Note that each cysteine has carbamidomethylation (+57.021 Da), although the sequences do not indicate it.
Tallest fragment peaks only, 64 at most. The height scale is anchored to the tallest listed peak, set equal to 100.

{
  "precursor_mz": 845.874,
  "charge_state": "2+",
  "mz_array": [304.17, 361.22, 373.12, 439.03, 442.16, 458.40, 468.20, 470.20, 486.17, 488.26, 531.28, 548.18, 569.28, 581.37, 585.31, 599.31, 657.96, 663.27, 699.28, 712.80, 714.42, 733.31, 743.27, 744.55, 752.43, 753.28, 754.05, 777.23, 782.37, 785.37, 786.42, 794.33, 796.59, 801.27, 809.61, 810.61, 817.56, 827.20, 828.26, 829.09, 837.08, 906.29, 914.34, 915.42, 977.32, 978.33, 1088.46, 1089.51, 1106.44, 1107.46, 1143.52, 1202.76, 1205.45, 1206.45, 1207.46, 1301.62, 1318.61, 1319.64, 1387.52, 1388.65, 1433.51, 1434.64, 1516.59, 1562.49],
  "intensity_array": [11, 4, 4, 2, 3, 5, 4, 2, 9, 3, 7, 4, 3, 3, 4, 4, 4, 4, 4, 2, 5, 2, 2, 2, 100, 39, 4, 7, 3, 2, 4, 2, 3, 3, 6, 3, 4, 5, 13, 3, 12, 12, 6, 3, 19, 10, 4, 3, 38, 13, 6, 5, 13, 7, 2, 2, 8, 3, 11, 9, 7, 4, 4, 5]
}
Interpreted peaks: y(2) 304.17 | b(3) 373.12 | b(4)-H2O 468.20 | b(4) 486.17 | y(4) 548.18 | b(5) 585.31 | y(5) 663.27 | b(6) 714.42 | y(6) 777.23 | b(7) 785.37 | prec-H2O^2+ 837.08 | y(7) 906.29 | b(8) 914.34 | b(8) isotope 915.42 | y(8) 977.32 | y(8) isotope 978.33 | y(9) 1106.44 | y(9) isotope 1107.46 | b(10) 1143.52 | y(10) 1205.45 | y(10) isotope 1206.45 | y(11) 1318.61 | y(11) isotope 1319.64 | b(12) 1387.52 | b(12) isotope 1388.65 | y(12) 1433.51 | y(12) isotope 1434.64 | b(13) 1516.59
Candidates, best first: {"KEDLVEAENDEDER": "99%"}
Modifications: none
Molecular formula: C67H107N19O32
Calculated mass: 1689.7330 Da
Intensity explained: 47%
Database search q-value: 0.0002
Source protein: Uncharacterized protein (KP509_14G048500, A0A8T2T9Y5)
Residues: 14-27
Taxon: Ceratopteris richardii
Neutral mass: 1689.733 Da
Residues whose order the peaks leave open: K1-E2, E11-D12

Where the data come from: The sample was obtained from Ceratopteris richardii. Recorded for this sample: run type: fraction series; material: frond extract; extract: native extract, size exclusion chromatography. The digest was prepared with trypsin. Spectrometer: Orbitrap Fusion. Fragment masses are of low resolution, good to about 0.5 m/z.